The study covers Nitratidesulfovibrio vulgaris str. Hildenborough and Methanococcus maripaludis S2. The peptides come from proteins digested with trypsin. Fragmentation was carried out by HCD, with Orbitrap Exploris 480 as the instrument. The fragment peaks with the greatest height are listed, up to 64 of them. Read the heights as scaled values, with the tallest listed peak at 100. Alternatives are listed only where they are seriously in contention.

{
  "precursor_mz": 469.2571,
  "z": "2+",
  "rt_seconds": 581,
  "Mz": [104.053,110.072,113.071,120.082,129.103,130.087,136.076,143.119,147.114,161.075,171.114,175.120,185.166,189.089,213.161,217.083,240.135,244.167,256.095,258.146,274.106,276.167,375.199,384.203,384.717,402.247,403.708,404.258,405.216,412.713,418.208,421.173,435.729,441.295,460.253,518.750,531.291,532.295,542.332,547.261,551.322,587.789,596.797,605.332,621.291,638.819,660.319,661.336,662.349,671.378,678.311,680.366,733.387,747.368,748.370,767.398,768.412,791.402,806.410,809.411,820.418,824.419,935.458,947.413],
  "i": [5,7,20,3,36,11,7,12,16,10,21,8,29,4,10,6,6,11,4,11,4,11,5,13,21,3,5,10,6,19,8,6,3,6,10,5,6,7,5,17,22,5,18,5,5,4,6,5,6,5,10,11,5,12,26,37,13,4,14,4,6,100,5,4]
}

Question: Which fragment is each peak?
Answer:
147.11	y(1) +K
551.32	y(4) +FKE
276.17	y(4) 2+
680.37	y(5) +E
767.40	y(6) +S
384.20	y(6) 2+
824.42	y(7) +G
412.71	y(7) 2+
171.11	b(2) +LG
258.15	b(3) +S
662.35	b(6) +EFK
791.40	b(7) +E
129.10	y(1)-H2O
130.09	y(1)-NH3
375.20	y(6)-H2O 2+
806.41	y(7)-H2O
403.71	y(7)-H2O 2+
240.14	b(3)-H2O
143.12	a(2)
460.25	p-H2O 2+
189.09	SE-CO internal
217.08	SE internal
256.10	GSE-H2O internal
274.11	GSE internal
405.22	EFK internal
421.17	GSEF internal
120.08	Imm-F

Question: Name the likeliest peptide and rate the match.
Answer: LGSEFKEK, probability 99%

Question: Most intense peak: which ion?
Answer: m/z 824.419 represents y(7), namely the last 7 residues (GSEFKEK), charge 1+.

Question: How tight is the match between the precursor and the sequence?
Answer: With a calculated m/z of 469.2531, the error comes to +8.5 ppm.

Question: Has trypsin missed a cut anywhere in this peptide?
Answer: n = 1; after K6.

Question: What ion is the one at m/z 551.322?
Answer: For m/z 551.322, the assignment is y(4): the last 4 residues (FKEK), charge 1+.